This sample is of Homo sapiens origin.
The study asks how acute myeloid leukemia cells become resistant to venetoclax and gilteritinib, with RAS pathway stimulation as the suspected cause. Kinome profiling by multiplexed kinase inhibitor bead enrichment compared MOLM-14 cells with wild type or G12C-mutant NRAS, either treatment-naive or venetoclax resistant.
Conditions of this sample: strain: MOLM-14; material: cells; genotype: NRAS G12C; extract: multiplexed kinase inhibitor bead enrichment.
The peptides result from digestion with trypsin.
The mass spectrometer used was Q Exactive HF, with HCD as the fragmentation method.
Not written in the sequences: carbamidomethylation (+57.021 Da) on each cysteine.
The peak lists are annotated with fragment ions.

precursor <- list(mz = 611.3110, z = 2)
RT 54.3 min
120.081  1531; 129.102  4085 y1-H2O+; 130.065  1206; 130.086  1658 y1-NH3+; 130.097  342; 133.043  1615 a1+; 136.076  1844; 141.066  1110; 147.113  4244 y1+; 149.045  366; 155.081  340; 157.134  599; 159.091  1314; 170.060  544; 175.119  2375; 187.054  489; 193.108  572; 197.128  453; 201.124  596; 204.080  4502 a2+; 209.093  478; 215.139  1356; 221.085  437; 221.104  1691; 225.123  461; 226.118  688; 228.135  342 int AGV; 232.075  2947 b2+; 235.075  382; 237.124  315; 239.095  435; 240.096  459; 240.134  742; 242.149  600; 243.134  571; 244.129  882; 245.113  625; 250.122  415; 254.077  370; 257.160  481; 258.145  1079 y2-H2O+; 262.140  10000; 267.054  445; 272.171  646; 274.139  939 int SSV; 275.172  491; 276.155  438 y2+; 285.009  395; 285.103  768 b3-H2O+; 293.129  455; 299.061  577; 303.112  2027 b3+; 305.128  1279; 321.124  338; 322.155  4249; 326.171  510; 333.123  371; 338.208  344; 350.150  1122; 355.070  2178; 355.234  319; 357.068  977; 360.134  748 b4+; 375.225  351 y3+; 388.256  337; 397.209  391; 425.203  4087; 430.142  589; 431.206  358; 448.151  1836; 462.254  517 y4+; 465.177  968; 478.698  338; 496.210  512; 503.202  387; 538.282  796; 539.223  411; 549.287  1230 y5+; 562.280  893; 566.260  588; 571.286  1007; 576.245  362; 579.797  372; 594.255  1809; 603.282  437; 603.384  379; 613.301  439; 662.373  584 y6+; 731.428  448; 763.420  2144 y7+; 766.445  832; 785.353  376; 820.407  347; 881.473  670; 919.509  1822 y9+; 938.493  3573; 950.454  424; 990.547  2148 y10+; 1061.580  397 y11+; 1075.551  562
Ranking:
* CAAGVTISSVEK (prob. 99%)
PTMs: only the fixed ones
Formula: C50H88N14O19S
Mass error: +0.3 ppm
Intensity explained: 32%
Bonds covered: 11 of 11
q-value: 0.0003
Protein: Pyrroline-5-carboxylate reductase 2 (PYCR2, Q96C36)
Residues: 95-106